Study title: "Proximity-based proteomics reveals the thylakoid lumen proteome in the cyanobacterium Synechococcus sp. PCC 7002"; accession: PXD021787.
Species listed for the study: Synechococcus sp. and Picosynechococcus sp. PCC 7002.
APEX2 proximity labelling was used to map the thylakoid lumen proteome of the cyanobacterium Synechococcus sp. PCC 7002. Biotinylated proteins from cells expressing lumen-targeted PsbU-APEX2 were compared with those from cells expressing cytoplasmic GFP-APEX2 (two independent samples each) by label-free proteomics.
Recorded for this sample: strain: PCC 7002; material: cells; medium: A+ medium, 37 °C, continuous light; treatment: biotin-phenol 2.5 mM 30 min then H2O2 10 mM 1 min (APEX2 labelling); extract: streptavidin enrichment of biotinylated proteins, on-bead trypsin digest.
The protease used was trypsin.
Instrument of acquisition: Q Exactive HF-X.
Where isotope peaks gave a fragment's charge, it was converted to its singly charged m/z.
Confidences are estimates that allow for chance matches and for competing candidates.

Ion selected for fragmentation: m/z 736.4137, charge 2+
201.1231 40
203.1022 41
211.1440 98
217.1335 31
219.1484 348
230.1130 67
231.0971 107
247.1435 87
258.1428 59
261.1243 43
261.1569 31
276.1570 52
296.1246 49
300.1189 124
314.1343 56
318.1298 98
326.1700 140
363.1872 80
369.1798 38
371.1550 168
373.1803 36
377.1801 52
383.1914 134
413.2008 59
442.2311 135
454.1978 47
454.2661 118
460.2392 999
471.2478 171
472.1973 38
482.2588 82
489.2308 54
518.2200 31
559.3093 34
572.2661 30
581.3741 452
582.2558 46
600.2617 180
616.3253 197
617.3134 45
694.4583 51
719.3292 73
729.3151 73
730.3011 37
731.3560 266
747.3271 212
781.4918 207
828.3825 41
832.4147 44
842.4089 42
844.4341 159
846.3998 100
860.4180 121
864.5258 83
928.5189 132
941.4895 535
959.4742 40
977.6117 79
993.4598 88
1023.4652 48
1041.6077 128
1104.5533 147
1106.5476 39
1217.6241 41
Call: TESILM[Oxidation]SLPPLVR [very strong, 99%]
Chemical formula: C65H114N16O20S
Calculated monoisotopic mass: 1470.8116 Da
Matched intensity: 21%
Cleavages seen: 7 of 12
Observed mass: 1470.813 Da
Stretches of unproven order: T1-E2, P9-R13
Identified fragments: 581.3741 is y5, 694.4583 is y6, 781.4918 is y7, 928.5189 is y8, 1041.6077 is y9, 231.0971 is b2, 318.1298 is b3, 864.5258 is y8-CH4SO, 977.6117 is y9-CH4SO, 300.1189 is b3-H2O, 413.2008 is b4-H2O, 203.1022 is a2